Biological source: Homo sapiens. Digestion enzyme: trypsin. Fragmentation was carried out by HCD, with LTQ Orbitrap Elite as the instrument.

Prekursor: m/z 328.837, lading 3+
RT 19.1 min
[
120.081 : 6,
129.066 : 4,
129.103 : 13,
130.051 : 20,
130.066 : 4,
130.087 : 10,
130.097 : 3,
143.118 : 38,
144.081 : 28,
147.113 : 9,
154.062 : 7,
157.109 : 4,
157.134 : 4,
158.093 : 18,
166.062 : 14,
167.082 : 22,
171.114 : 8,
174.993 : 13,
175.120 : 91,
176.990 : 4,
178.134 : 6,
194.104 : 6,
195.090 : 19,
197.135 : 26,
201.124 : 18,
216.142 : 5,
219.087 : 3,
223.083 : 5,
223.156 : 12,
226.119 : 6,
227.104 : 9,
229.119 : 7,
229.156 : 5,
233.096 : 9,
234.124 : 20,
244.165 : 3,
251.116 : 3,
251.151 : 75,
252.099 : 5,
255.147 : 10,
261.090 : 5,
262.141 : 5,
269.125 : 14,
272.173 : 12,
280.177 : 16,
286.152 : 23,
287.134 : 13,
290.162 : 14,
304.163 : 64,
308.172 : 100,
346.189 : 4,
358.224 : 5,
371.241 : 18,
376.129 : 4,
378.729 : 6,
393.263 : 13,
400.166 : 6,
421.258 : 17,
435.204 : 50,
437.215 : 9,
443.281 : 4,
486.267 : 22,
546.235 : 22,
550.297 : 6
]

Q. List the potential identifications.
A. LHGLEMER, 99%

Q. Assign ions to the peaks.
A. 308.172 -> b3, 175.120 -> y1, 251.151 -> b2, 304.163 -> y2, 435.204 -> y3, 143.118 -> int(GL-28), 286.152 -> y2-18, 546.235 -> y4-18, 195.090 -> int(HG), 158.093 -> y1-17, 421.258 -> b4, 280.177 -> a3, 290.162 -> b3-18, 393.263 -> a4, 287.134 -> y2-17, 223.156 -> a2, 233.096 -> int(EM-28), 437.215 -> int(HGLE), 171.114 -> int(GL), 550.297 -> b5, 261.090 -> int(EM), 157.109 -> y1-18

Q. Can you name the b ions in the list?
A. b2, b3, b4 and b5.

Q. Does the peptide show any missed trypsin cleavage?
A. Missed cleavages: none.

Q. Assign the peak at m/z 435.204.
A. m/z 435.204 represents y3, namely the last 3 residues (MER), charge 1+.